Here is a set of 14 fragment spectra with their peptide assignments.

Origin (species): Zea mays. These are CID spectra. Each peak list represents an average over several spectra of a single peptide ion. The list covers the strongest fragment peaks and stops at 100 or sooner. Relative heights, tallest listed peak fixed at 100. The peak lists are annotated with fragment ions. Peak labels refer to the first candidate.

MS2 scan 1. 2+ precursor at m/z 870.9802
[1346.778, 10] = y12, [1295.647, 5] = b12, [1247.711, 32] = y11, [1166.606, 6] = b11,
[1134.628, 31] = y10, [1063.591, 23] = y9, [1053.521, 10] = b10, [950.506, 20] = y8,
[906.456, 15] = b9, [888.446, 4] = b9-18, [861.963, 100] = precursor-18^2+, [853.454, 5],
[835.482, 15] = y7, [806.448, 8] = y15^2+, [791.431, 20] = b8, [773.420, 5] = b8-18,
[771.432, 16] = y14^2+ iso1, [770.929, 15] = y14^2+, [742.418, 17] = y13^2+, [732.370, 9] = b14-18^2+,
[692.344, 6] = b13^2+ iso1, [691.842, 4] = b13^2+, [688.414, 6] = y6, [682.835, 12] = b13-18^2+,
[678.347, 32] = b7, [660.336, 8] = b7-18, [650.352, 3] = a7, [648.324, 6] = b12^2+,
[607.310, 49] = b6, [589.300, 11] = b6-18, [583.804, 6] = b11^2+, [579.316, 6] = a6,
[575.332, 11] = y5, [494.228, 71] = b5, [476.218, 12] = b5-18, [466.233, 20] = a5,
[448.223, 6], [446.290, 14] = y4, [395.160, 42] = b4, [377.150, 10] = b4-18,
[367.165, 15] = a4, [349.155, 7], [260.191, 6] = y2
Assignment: EAGHVLALDFIESVIK (0.99)
Mods: none
Elemental formula: C80H129N19O24

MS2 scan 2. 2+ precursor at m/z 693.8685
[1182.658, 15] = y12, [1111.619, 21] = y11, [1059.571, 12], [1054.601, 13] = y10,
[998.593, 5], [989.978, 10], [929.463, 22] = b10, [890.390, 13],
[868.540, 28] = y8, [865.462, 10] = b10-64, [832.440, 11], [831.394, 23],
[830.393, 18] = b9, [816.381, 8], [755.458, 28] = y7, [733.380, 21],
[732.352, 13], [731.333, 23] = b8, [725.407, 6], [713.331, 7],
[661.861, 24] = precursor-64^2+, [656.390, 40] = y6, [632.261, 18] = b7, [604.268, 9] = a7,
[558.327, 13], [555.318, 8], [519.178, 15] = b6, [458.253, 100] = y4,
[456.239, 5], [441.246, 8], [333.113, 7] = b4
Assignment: GM(+15.99)AGGELVVVPVDK (0.99)
Mods: oxidation on M2
Elemental formula: C60H103N15O20S

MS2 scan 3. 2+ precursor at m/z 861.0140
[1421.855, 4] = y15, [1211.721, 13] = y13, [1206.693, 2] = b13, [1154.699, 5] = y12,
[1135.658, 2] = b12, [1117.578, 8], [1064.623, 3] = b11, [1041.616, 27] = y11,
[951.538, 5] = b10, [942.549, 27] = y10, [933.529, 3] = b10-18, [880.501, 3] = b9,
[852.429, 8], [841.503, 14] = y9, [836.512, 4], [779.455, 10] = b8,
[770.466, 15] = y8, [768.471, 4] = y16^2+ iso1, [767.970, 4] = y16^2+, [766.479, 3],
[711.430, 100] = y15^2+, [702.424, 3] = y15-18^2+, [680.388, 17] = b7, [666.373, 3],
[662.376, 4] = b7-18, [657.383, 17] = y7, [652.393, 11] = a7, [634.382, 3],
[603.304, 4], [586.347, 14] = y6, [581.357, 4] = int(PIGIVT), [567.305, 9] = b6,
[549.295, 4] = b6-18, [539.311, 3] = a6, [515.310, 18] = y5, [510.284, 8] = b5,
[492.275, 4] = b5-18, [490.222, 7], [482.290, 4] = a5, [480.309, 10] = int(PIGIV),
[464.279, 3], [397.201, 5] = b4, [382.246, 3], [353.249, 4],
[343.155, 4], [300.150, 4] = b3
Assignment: EGIPIGIVTAIAAPASLK (0.99)
Mods: none
Elemental formula: C79H137N19O23

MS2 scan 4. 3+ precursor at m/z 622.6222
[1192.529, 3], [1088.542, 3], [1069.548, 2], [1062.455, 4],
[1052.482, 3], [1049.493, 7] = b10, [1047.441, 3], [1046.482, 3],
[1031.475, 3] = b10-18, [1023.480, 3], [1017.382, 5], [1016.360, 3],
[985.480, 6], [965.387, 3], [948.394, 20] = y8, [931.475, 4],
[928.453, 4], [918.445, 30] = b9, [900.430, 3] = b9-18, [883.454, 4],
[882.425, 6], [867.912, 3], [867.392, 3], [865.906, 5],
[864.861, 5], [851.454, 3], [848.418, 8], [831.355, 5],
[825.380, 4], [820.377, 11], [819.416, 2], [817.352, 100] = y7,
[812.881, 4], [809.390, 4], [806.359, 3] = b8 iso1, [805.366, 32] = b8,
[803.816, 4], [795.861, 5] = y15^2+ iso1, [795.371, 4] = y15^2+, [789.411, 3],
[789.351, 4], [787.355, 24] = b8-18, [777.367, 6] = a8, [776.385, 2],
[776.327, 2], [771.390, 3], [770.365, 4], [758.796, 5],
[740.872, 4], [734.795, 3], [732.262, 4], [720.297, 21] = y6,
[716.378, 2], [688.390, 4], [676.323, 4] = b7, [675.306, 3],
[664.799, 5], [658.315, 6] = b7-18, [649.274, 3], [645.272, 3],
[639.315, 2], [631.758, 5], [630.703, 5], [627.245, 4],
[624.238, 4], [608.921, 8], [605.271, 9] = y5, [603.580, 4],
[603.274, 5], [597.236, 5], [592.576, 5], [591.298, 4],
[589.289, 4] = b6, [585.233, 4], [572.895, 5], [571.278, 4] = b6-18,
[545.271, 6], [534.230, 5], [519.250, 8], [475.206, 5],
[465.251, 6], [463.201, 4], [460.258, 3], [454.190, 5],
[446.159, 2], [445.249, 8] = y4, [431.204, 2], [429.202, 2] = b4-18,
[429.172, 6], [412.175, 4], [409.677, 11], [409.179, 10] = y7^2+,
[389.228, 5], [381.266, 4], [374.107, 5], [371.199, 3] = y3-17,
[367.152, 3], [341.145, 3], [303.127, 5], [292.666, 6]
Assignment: EFVAAASELMPDC(+57.02)GVNR (0.99)
Mods: carbamidomethylation on C13
Elemental formula: C78H124N22O27S2

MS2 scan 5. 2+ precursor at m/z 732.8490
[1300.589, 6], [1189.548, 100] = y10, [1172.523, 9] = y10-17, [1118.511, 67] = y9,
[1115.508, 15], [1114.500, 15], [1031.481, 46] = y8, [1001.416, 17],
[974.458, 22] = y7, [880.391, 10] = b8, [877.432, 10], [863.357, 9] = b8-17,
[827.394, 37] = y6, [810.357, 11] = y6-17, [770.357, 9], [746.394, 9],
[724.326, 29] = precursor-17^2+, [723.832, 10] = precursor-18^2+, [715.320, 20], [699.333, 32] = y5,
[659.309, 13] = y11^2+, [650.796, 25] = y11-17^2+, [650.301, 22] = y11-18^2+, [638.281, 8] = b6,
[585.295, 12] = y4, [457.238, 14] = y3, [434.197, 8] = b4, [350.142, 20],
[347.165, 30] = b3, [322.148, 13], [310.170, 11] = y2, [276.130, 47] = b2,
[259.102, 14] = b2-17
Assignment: FQASGFQNQFYK (0.99)
Mods: none
Elemental formula: C69H93N17O19

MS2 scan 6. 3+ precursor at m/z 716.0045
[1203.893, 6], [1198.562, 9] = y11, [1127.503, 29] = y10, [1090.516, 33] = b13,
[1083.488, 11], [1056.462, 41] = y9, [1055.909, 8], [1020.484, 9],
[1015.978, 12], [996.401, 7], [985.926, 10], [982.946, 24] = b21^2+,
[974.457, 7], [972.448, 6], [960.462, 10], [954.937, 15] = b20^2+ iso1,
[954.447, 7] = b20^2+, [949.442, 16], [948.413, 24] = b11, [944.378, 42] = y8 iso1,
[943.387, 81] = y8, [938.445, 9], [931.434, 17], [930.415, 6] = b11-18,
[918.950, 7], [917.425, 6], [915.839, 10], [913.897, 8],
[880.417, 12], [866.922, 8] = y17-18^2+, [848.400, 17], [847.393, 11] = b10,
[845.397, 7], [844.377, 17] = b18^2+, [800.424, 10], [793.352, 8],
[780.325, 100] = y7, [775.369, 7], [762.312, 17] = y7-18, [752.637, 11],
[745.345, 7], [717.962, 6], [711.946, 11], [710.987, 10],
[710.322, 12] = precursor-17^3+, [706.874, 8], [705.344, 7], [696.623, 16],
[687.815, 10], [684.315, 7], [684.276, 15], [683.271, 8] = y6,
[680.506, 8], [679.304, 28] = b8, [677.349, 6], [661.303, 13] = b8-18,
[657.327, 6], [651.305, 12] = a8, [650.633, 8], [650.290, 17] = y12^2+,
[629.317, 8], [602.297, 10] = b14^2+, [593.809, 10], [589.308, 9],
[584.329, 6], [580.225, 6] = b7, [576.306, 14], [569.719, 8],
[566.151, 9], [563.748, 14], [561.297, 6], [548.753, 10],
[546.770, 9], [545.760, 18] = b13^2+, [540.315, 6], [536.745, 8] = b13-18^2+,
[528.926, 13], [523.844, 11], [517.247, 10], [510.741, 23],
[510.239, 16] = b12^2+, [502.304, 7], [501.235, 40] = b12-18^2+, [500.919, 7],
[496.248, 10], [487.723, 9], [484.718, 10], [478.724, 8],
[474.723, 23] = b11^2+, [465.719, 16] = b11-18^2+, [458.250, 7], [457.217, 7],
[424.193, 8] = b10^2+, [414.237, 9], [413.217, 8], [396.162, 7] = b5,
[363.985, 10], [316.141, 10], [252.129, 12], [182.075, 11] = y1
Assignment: GSGGHPSVPATAALYPHSYGGY (0.99)
Mods: none
Elemental formula: C97H136N26O30

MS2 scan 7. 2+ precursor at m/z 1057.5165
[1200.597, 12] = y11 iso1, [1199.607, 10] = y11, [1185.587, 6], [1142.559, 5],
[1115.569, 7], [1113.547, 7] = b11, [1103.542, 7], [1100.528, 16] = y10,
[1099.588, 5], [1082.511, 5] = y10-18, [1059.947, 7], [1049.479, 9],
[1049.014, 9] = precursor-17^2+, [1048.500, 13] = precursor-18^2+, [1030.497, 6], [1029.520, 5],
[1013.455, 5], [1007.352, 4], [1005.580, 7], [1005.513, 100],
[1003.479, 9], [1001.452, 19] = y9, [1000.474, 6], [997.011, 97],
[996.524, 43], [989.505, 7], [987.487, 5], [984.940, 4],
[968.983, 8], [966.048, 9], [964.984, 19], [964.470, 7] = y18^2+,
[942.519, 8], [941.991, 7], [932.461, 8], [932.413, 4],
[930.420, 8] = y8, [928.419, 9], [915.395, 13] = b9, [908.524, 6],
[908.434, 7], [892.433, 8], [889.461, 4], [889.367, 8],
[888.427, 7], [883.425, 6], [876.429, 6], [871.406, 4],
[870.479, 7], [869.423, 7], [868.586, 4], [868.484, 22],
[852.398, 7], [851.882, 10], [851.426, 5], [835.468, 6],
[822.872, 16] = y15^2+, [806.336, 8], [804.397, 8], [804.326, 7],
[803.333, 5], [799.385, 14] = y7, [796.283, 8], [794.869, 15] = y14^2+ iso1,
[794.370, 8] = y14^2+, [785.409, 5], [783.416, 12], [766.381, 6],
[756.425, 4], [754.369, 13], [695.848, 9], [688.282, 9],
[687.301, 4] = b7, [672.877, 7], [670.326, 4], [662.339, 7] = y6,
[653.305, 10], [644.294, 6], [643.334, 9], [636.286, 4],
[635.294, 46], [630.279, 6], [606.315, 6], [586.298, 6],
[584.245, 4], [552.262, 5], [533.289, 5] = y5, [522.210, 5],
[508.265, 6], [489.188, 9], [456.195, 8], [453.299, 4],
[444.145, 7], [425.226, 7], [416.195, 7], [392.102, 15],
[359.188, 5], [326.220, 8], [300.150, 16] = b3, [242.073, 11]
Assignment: GELLGGC(+57.02)DIVVAMHESGELK (0.99)
Mods: carbamidomethylation on C7
Elemental formula: C89H148N24O31S2

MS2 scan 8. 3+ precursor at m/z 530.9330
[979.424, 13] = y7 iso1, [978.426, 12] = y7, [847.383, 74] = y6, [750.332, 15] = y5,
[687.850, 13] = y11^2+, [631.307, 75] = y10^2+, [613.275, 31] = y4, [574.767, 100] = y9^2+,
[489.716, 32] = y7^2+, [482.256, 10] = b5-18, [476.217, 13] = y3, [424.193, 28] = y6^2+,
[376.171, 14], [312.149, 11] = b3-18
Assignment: ESILGIMPHHWDR (0.99)
Mods: none
Elemental formula: C71H107N21O19S

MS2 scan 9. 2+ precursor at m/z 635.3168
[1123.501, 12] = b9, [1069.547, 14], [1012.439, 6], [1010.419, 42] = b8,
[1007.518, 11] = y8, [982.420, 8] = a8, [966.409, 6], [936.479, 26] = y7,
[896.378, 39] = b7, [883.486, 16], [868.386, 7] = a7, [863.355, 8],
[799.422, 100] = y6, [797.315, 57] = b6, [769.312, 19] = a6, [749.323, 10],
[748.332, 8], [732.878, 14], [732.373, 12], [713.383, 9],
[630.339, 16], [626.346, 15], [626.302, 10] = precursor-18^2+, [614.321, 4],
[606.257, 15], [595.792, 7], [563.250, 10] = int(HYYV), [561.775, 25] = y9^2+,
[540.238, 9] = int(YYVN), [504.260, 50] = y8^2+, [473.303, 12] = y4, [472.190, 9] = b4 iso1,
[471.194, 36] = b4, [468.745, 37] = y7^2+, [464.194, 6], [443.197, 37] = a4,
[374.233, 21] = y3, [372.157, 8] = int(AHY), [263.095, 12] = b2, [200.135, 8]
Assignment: FDAHYYVNLK (0.99)
Mods: none
Elemental formula: C61H84N14O16

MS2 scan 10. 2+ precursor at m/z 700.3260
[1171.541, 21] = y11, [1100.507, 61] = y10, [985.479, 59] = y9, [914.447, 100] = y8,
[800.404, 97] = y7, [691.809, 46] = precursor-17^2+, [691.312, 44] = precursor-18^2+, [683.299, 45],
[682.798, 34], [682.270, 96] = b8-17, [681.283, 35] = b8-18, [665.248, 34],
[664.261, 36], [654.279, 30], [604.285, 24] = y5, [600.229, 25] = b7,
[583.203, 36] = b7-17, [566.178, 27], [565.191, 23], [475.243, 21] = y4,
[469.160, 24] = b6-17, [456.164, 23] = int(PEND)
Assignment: GNGADANVPENDVK (0.99)
Mods: none
Elemental formula: C56H90N18O24

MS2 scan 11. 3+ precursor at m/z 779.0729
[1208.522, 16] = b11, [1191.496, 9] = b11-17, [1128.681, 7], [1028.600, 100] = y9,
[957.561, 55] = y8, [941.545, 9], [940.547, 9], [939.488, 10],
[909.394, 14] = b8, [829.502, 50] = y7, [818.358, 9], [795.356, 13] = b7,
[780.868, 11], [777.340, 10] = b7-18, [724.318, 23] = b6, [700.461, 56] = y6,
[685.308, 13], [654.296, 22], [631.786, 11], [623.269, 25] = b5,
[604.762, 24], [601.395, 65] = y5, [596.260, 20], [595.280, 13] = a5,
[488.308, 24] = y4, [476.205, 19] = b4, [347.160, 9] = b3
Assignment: FAQEFTANANNVAQEVITLVR (0.99)
Mods: none
Elemental formula: C103H163N29O33

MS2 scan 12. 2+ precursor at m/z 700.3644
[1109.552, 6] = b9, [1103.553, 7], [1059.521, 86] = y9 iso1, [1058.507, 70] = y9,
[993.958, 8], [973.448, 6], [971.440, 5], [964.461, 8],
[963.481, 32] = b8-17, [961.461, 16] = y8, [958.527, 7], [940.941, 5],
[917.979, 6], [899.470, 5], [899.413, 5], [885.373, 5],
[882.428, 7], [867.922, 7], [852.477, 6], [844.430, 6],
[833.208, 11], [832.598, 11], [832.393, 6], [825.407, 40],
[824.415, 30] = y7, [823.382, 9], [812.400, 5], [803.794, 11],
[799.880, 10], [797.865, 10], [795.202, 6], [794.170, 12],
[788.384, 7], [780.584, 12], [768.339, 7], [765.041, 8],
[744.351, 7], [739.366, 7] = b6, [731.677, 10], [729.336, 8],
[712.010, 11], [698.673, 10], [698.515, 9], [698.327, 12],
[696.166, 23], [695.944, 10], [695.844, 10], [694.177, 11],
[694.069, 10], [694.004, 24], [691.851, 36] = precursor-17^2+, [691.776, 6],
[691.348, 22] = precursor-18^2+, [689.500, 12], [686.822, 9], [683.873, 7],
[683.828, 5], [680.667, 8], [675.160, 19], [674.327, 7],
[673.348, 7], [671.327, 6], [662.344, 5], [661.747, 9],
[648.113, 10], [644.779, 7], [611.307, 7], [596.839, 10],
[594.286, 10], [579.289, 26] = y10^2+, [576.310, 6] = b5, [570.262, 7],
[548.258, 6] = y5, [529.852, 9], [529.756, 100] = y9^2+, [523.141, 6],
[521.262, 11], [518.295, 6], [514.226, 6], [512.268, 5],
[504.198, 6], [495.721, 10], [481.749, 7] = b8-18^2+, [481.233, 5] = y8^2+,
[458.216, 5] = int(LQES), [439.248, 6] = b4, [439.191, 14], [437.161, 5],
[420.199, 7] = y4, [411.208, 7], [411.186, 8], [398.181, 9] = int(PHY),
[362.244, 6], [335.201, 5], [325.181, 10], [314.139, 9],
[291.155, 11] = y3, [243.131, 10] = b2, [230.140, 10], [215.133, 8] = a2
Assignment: ELVPHYLQESGK (0.99)
Mods: none
Elemental formula: C63H98N16O20

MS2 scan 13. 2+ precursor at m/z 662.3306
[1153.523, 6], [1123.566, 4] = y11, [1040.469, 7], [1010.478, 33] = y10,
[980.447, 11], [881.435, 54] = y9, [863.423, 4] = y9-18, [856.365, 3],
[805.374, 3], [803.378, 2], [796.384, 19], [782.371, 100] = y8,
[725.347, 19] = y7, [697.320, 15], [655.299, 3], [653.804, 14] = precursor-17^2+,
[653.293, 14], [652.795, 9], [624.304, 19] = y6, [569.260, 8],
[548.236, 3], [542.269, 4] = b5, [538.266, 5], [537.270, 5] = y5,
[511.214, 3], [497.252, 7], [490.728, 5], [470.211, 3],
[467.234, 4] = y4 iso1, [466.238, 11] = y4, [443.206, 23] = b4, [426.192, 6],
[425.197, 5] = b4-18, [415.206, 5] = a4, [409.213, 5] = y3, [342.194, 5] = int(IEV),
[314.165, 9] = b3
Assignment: EAIEVGTSAGAYR (0.99)
Mods: none
Elemental formula: C56H90N16O21

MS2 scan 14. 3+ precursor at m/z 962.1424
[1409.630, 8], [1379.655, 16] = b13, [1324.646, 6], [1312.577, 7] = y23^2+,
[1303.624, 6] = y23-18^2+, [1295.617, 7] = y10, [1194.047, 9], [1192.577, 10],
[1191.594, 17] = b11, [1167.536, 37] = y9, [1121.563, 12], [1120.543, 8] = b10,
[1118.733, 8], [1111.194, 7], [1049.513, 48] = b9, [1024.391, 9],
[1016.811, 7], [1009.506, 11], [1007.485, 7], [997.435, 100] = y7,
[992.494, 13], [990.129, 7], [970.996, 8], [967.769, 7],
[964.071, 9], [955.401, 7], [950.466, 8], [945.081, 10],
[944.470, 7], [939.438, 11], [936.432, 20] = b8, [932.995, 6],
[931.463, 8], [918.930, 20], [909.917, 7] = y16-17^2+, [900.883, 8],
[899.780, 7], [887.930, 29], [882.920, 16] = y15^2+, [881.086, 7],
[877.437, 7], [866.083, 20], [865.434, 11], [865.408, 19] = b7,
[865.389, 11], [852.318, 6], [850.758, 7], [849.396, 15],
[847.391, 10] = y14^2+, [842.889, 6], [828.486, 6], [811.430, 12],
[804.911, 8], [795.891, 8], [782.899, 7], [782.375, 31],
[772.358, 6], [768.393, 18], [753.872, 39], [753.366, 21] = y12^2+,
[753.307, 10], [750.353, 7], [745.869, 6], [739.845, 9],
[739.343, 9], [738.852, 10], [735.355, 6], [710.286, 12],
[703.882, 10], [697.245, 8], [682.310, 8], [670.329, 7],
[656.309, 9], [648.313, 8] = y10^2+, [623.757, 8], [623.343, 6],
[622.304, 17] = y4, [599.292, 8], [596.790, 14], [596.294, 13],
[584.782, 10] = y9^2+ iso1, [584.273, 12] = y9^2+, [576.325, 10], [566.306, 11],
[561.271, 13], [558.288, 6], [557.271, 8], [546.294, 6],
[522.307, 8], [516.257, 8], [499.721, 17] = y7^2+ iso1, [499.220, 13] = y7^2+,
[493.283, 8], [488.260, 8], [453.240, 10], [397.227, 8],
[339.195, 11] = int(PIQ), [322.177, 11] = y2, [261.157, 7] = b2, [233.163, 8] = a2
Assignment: FIFDQDVAIAAMGPIQGLPDYNWFR (0.99)
Mods: none
Elemental formula: C136H194N32O36S